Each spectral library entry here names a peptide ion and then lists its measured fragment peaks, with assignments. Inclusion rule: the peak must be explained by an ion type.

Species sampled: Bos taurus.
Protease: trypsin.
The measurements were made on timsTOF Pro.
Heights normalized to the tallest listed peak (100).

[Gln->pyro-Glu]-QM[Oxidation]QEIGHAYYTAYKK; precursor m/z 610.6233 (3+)
x 209.103 int 4 id internal HA
x 387.135 int 19 id b(3)
x 499.149 int 8 id b(4)-NH3
x 504.260 int 4 id y(8)^2
x 509.307 int 13 id y(4)
x 516.176 int 36 id b(4)
x 573.610 int 6 id y(14)^3
x 601.302 int 53 id y(10)^2
x 604.950 int 27 id precursor-NH3^3
x 657.846 int 53 id y(11)^2
x 773.417 int 18 id y(6)
x 1007.525 int 6 id y(8)
x 1029.448 int 5 id a(9)
x 1057.430 int 7 id b(9)
x 1144.581 int 25 id y(9)
x 1183.580 int 5 id y(10)-H2O
x 1201.599 int 100 id y(10)
x 1425.726 int 7 id y(12)-H2O
x 1443.722 int 50 id y(12)
x 1571.786 int 61 id y(13)
ID confidence: 99%

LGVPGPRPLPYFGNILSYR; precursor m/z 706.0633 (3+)
x 242.189 int 2 id a(3)
x 424.250 int 2 id b(5)
x 444.282 int 3 id b(9)^2
x 538.295 int 5 id y(4)
x 574.336 int 8 id b(11)^2
x 615.320 int 4 id y(10)^2
x 647.872 int 1 id b(12)^2
x 676.377 int 2 id b(13)^2
x 733.403 int 4 id b(14)^2
x 805.412 int 3 id y(7)-NH3
x 822.450 int 4 id y(7)
x 846.979 int 2 id y(14)^2
x 915.482 int 1 id y(16)-NH3^2
x 969.508 int 6 id y(8)
x 973.531 int 2 id y(17)^2
x 1846.994 int 100 id y(16)
x 1946.038 int 8 id y(17)
x 2003.083 int 11 id y(18)
x 2116.171 int 20 id precursor
ID confidence: 99%

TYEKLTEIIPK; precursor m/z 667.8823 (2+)
x 237.126 int 3 id a(2)
x 244.168 int 5 id y(2)
x 394.157 int 1 id b(3)
x 470.333 int 2 id y(4)
x 617.361 int 2 id y(10)^2
x 635.338 int 4 id b(5)
x 658.874 int 2 id precursor-H2O^2
x 700.433 int 1 id y(6)
x 813.507 int 3 id y(7)
x 865.428 int 2 id b(7)
x 941.597 int 1 id y(8)
x 978.516 int 4 id b(8)
x 1052.632 int 2 id y(9)-H2O
x 1070.642 int 4 id y(9)
x 1091.594 int 3 id b(9)
x 1334.756 int 100 id precursor
ID confidence: 99%